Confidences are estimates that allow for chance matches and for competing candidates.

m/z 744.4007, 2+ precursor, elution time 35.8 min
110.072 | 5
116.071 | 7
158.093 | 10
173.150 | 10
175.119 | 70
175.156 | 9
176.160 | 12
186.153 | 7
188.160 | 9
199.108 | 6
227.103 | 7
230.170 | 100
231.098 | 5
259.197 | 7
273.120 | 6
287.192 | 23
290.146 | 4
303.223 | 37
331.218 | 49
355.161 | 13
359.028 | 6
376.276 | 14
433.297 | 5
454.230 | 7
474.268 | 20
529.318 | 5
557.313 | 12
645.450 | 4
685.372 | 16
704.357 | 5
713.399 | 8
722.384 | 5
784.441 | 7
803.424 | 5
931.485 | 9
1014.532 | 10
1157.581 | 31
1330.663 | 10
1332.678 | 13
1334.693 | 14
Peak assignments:
- y1, 175.119
- y2, 290.146
- y4, 474.268
- y6, 704.357
- y7, 803.424
- y8, 931.485
- y10, 1157.581
- b1, 331.218
- b3, 557.313
- b4, 685.372
- b5, 784.441
- b7, 1014.532
- y1-NH3, 158.093
- y2-NH3, 273.120
- a1, 303.223
- a3, 529.318
- internal PE-CO, 199.108
- internal PE, 227.103
- internal TE, 231.098
- internal PEQ, 355.161
- internal PEQV, 454.230
- whole tag, 230.170
First choice: [+229.1629]-TPEQVTEIAN[+0.9840]R
Confidence in the match: 99%
Alternatives: none in contention
Modified residues: a TMT 6/10/11-plex tag on the N-terminus and deamidation on N10 | Calculated monoisotopic mass: 1486.7830 Da | Precursor error: +2.6 ppm | Explained intensity: 72% | Protein's organism: Mus musculus | Order taken from the database: P2-E3, T6-E7, I8-A9

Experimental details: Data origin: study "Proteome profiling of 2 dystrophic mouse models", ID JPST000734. This one is from Mus musculus. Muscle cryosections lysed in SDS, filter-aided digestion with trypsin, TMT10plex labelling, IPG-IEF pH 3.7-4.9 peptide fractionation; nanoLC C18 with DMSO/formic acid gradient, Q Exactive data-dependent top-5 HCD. Experimental condition: strain: C57BL/6 background; material: tibialis anterior muscle; health: mixed: healthy and Duchenne muscular dystrophy models; multiplexed genotypes: wild type, mdx, mdx52 (3 mice each); fraction: IEF fraction 24. Digestion protease: trypsin. The spectra come from Q Exactive, and fragmentation was by HCD.